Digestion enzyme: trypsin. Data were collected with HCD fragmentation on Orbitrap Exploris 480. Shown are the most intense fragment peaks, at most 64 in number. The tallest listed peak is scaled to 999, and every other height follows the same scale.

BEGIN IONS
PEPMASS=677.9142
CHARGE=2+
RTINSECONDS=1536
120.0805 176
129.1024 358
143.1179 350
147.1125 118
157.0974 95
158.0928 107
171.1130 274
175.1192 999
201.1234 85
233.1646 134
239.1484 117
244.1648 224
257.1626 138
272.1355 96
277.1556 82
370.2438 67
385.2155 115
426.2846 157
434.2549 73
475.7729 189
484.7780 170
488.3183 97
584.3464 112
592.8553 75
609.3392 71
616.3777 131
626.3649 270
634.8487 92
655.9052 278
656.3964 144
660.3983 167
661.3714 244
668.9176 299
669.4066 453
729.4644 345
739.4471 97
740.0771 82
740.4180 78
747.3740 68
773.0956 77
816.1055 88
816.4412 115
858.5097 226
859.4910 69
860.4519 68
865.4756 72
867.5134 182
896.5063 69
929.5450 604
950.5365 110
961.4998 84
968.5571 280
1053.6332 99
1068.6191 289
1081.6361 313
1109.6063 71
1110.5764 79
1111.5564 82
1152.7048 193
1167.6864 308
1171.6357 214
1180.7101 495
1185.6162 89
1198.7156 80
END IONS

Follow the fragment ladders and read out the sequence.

Precursor at m/z 677.9142 and 2+, hence neutral mass 1353.814 Da.

The y series goes from the C-terminus, and its starting value is water plus a proton (19.018):
y1 175.1192: +156.1014 = R
y(n) 488.3183: +313.1991 = a stretch of undetermined residues
y(n) 616.3777: +128.0594 = Q
y(n) 729.4644: +113.0867 = L/I
y(n) 858.5097: +129.0453 = E
y(n) 929.5450: +71.0353 = A
Final y -> MH+: 425.28 = a stretch of undetermined residues

b series | from N-terminus | start H+ (1.007):
b2 171.1130: +170.1057 = a gap consistent with A + V, or G + L/I
b4 426.2846: +255.1716 = a gap consistent with R + V
b6 626.3649: +200.0803 = a gap consistent with A + E, or C + P
b7 739.4471: +113.0822 = L/I
b8 867.5134: +128.0663 = Q
b9 968.5571: +101.0437 = T
b10 1081.6361: +113.0790 = L/I
b11 1180.7101: +99.0740 = V
Subtracting water and the last b ion from MH+: 156.10 = R

That gives <gap 170.1057><gap 255.1716>AELQTLVR; these steps do not settle the rest. Each L may be isoleucine.

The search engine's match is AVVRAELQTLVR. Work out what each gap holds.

170.1057 = AV (calculated 170.106)
255.1716 = VR (calculated 255.170)
Peptide mass: 1353.809 Da (calculated).

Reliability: near certain, 99%
Identified fragments:
- 143.1179: a(2)
- 158.0928: y(1)-NH3
- 171.1130: b(2)
- 175.1192: y(1)
- 257.1626: y(2)-NH3
- 370.2438: y(3)-NH3
- 426.2846: b(4)
- 434.2549: b(8)++
- 475.7729: b(9)-H2O++
- 484.7780: b(9)++
- 488.3183: y(4)
- 584.3464: y(10)-NH3++
- 592.8553: y(10)++
- 609.3392: b(6)-NH3
- 616.3777: y(5)
- 626.3649: b(6)
- 668.9176: p-H2O++
- 669.4066: p-NH3++
- 729.4644: y(6)
- 739.4471: b(7)
- 858.5097: y(7)
- 867.5134: b(8)
- 929.5450: y(8)
- 950.5365: b(9)-H2O
- 968.5571: b(9)
- 1068.6191: y(9)-NH3
- 1081.6361: b(10)
- 1152.7048: a(11)
- 1167.6864: y(10)-NH3
- 1180.7101: b(11)